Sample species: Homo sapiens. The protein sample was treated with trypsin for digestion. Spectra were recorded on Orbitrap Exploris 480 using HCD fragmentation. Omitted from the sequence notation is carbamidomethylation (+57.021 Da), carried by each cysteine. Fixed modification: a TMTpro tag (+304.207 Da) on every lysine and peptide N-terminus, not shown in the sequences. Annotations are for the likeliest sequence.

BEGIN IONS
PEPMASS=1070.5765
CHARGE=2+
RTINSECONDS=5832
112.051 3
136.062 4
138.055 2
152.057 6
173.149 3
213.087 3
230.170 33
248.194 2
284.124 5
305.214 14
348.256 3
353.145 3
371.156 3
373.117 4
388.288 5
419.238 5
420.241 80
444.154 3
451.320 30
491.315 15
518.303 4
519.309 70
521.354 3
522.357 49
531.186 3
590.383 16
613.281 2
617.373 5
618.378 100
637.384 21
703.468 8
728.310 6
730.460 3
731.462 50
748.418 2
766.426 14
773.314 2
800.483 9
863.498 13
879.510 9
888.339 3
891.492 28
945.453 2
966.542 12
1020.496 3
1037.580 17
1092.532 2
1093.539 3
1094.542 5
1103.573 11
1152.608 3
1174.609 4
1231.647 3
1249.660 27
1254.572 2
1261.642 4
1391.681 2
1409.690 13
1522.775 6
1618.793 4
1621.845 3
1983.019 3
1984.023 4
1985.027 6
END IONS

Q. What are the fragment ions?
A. 451.32 y1, 522.36 y2, 637.38 y3, 766.43 y4, 879.51 y5, 966.54 y6, 1037.58 y7, 1152.61 y8, 1249.66 y9, 1409.69 y10, 1522.78 y11, 1621.85 y12, 420.24 b1, 519.31 b2, 618.38 b3, 731.46 b4, 891.49 b5, 1103.57 b7, 1174.61 b8, 1261.64 b9, 1618.79 b12, 748.42 y4-H2O, 1231.65 y9-H2O, 1391.68 y10-H2O, 491.32 a2, 590.38 a3, 703.47 a4, 863.50 a5, 213.09 PD internal, 284.12 PDA internal, 371.16 PDAS internal, 373.12 CPD internal, 444.15 CPDA internal, 613.28 PDASLE internal, 305.21 whole tag

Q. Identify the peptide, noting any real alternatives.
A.
  DVVICPDASLEDAK	very strong, 99%